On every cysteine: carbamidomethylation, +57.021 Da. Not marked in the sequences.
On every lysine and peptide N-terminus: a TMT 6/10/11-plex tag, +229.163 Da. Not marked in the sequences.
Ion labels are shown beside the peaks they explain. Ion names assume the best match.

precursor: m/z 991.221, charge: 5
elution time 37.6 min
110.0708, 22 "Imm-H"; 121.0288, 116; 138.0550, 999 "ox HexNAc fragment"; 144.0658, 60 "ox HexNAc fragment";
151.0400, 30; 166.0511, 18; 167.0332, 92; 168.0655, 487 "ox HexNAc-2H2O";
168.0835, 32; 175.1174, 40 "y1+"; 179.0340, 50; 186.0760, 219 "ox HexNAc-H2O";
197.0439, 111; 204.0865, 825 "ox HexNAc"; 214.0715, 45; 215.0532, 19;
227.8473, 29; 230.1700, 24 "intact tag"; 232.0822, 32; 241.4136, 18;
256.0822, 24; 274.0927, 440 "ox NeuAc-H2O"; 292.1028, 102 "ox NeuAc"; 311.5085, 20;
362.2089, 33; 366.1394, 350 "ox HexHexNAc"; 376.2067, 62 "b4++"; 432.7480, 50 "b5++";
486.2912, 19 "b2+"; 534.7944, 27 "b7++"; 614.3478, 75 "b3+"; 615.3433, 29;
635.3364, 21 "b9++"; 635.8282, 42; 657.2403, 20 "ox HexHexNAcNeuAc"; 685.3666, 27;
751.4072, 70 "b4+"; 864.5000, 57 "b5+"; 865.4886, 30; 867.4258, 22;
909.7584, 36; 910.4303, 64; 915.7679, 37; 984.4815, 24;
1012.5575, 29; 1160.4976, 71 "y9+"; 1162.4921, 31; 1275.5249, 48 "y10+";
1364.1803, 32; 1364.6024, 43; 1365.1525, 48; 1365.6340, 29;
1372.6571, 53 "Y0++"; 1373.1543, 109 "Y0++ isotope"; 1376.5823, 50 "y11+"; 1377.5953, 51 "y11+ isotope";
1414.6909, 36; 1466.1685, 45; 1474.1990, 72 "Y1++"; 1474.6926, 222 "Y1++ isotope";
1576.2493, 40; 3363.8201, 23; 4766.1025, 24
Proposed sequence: QQQHLFGSNVTDCSGNFCLFR plus an N-glycan near 2206 Da; its composition is open, taking the precursor as the M+2 isotope peak, strong
Precursor neutral mass: 4951.069 Da

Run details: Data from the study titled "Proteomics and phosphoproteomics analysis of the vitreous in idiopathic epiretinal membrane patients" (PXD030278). Organism of origin: Homo sapiens. The sample: material: vitreous humor. The protease here was trypsin. Mass spectrometer Orbitrap Exploris 480, fragmentation HCD.